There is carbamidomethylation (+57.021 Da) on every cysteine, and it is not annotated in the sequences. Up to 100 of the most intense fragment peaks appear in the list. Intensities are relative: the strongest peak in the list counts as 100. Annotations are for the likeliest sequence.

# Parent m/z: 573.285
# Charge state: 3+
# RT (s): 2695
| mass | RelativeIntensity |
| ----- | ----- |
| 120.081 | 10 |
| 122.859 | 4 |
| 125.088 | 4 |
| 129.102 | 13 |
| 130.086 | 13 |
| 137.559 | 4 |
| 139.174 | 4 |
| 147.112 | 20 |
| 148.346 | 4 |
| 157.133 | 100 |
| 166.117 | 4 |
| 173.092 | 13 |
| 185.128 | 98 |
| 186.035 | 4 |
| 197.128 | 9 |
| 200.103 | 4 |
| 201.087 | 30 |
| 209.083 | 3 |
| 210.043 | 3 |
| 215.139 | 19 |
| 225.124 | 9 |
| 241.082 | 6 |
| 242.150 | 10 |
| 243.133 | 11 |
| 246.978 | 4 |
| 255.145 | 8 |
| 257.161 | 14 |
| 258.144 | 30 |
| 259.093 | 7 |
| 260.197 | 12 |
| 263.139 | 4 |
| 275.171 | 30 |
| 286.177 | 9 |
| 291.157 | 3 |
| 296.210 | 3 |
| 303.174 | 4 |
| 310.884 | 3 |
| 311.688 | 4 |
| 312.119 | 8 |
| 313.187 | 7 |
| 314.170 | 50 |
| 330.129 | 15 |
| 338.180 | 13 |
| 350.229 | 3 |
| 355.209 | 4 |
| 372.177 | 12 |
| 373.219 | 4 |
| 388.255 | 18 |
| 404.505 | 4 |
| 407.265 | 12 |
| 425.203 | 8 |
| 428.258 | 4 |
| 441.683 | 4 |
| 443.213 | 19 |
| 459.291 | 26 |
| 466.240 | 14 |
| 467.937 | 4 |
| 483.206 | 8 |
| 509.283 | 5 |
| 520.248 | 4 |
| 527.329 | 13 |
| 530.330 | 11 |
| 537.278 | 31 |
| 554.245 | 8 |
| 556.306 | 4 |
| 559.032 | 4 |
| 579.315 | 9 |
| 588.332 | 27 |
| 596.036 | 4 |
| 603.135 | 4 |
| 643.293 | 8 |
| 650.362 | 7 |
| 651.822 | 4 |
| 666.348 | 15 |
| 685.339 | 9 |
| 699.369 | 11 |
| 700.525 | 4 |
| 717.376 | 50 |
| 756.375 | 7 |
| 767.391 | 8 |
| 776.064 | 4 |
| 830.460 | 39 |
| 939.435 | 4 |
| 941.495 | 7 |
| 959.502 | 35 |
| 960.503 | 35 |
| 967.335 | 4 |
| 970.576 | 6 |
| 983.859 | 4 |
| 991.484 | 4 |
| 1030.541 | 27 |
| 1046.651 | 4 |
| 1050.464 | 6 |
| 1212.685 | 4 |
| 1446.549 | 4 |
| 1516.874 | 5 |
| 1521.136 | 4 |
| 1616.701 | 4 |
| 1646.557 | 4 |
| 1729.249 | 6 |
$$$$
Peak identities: 147.112 (y1 +K), 275.171 (y2 +Q), 388.255 (y3 +L), 459.291 (y4 +A), 588.332 (y5 +E), 717.376 (y6 +E), 830.460 (y7 +L), 959.502 (y8 +E), 1030.541 (y9 +A), 129.102 (y1-H2O), 130.086 (y1-NH3), 257.161 (y2-H2O), 258.144 (y2-NH3), 699.369 (y6-H2O), 941.495 (y8-H2O), 312.119 (int. EEA-H2O), 313.187 (int. ALQ), 314.170 (int. AEL), 330.129 (int. EEA), 372.177 (int. ELE), 443.213 (int. AELE), 960.503 (y8 13C)
Candidate sequences:
#1 [Carbamyl]-EKARCAELEEALQK (leaning, 80%)
#2 EK[Carbamyl]ARCAELEEALQK (doubtful, 10%)
Same sequence; the site is what is uncertain.
Protein match: Citron Rho-interacting kinase (CIT, O14578) | Species: Homo sapiens | Neutral mass: 1716.833 Da

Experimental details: Source species: Homo sapiens. Recorded for this sample: clinical group: histologically normal; time: adult; material: esophagus; extract: basic reversed-phase peptide fractionation; method: basic reversed-phase fractionation, LTQ Orbitrap Elite; fraction: 02. Digested with trypsin. The fragmentation method was HCD.